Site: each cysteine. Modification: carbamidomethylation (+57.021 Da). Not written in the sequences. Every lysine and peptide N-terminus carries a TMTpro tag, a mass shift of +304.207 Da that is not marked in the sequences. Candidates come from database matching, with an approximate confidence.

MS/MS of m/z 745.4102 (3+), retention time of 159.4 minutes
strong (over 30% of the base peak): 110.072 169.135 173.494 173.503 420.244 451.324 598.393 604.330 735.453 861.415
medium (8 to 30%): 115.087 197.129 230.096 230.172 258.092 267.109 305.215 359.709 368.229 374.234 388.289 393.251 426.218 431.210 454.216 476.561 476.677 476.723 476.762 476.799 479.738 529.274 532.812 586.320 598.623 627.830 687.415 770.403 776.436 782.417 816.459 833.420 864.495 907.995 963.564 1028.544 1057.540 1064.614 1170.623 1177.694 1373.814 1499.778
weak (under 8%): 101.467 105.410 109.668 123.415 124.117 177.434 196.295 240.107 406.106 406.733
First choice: DPSPCPVITVEHFK, firm
Matched intensity: 66%
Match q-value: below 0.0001
Protein's organism: Mus musculus
Order not fixed by the main ion series: P2-S3, P4-C5, P6-V7
Ions assigned: 861.415 = b5, 598.393 = y2, 604.330 = b3, 420.244 = b1, 451.324 = y1, 735.453 = y3, 169.135 = int. PV-CO, 110.072 = imm. H, 258.092 = int. PC, 864.495 = y4, 197.129 = int. PV, 586.320 = b3-H2O, 1057.540 = b7, 687.415 = y9++, 1064.614 = y6, 1373.814 = y9, 368.229 = y3++, 1177.694 = y7, 907.995 = y13++, 532.812 = y6++, 833.420 = a5, 454.216 = int. PCPV, 963.564 = y5, 1170.623 = b8, 305.215 = cleaved tag, 230.096 = int. PC-CO, 1499.778 = b11, 267.109 = int. EH

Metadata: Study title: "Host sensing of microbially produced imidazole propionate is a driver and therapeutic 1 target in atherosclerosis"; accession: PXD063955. Sample from Mus musculus. Protease: trypsin. Recorded with HCD fragmentation (instrument: Orbitrap Fusion).